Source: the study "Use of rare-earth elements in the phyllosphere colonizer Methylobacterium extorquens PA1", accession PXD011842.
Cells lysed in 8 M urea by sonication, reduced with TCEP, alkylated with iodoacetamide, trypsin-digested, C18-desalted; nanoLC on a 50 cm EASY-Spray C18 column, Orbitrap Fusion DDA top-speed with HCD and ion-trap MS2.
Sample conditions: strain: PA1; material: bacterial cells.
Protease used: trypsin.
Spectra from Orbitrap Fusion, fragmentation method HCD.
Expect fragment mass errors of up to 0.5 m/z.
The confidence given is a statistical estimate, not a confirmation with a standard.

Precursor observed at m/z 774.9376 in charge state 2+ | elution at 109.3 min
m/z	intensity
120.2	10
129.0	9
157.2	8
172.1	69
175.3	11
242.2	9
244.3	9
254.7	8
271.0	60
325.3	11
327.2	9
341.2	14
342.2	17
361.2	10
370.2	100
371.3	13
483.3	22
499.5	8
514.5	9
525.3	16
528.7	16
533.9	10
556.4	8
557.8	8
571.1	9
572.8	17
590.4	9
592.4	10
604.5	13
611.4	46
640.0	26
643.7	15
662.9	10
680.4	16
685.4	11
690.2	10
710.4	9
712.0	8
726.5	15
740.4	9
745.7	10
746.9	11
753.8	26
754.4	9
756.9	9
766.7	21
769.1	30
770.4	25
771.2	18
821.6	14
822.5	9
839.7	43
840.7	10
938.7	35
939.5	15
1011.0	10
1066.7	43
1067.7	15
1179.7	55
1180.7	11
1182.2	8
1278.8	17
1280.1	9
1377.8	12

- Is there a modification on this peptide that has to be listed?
  Yes. Modification(s): carbamylation on the N-terminus.

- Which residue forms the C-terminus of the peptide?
  The residue is arginine (R).

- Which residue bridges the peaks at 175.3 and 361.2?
  The distance between the peaks is 185.9, which fits the residue mass of tryptophan (W), 186.1.

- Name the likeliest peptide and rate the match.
  [Carbamyl]-QVVLQVLDHLWR, probability 90%

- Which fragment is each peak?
    370.2 b3
  172.1 b1
  271.0 b2
  1179.7 y9
  611.4 y4 or b5
  839.7 y6
  1066.7 y8
  938.7 y7
  640.0 y10++
  483.3 b4
  1278.8 y10
  939.5 y7 isotope
  1067.7 y8 isotope
  726.5 y5
  371.3 b3 isotope
  1377.8 y11
  175.3 y1
  1180.7 y9 isotope
  361.2 y2
  840.7 y6 isotope
  533.9 y8++
  590.4 y9++
  710.4 b6
  157.2 y1-H2O

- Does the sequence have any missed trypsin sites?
  Zero missed sites.

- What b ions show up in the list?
  b1, b2, b3, b4 and b6.

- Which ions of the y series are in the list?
  y1, y2, y5, y6, y7, y8, y9, y10 and y11.

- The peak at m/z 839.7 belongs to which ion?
  The annotation at m/z 839.7 is y6, which stands for the last 6 residues (LDHLWR), charge 1+.